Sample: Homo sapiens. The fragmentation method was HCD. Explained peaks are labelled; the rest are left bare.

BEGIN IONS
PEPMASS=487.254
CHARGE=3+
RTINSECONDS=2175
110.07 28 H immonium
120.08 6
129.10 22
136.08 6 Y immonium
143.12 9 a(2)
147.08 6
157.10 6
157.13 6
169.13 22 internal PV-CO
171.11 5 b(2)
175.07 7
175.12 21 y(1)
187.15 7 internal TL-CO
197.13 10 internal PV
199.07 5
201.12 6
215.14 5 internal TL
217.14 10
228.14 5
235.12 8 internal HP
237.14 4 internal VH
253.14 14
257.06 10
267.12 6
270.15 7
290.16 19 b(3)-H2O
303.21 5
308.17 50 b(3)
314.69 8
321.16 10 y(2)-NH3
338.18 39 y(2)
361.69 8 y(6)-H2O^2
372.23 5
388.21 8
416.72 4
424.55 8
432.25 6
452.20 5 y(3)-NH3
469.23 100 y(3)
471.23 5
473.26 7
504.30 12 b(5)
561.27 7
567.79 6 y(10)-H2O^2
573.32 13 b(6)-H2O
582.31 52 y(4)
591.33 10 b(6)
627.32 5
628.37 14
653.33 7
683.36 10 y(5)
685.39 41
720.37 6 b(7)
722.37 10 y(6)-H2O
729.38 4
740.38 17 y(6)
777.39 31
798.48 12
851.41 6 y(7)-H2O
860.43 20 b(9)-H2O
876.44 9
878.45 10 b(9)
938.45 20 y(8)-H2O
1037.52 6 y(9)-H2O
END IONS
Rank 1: AVHPVSEGTLMYR
How sure: firm, 99%
Runners-up: none close
Modifications: none
Cleavages seen: 10 of 12
Source protein: Chondroitin sulfate glucuronyltransferase (CHPF2, Q9P2E5)
Species: Homo sapiens
Neutral mass: 1458.740 Da